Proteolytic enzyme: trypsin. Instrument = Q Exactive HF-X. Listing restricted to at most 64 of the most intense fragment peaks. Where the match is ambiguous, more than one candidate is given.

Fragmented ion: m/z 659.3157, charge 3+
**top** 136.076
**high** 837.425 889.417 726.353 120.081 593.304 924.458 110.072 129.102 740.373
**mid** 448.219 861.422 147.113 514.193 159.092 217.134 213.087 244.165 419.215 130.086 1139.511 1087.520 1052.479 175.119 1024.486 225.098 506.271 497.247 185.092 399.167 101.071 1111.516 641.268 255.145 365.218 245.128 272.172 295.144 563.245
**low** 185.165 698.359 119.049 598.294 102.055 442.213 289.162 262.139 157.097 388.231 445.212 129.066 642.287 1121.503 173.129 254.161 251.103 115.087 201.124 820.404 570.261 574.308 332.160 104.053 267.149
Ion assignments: y1+ 175.119, y2+ 272.172, y4+ 506.271, y5+ 593.304, y6+ 740.373, y7+ 837.425, y7++ 419.215, y8+ 924.458, y9+ 1087.520, b2+ 254.161, b4+ 497.247, b5+ 598.294, b6+ 726.353, b7+ 889.417, b7++ 445.212, b8+ 1052.479, b9+ 1139.511, b9++ 570.261, y2-NH3+ 255.145, y4-NH3++ 245.128, y7-NH3+ 820.404, b9-H2O+ 1121.503, a6+ 698.359, a7+ 861.422, a8+ 1024.486, a9+ 1111.516, internal SP-CO 157.097, internal SP 185.092, internal YS 251.103, internal SPF 332.160, Imm-Q 101.071, Imm-F 120.081, Imm-Y 136.076
Peptide call: RPQDTQYYSPFSSFPR
Posterior probability: 0.99
PTMs: none | Elemental formula: C90H126N24O27 | Calculated monoisotopic mass: 1974.9224 Da | Matched intensity: 66% | Backbone bonds with an ion: 12 of 15 | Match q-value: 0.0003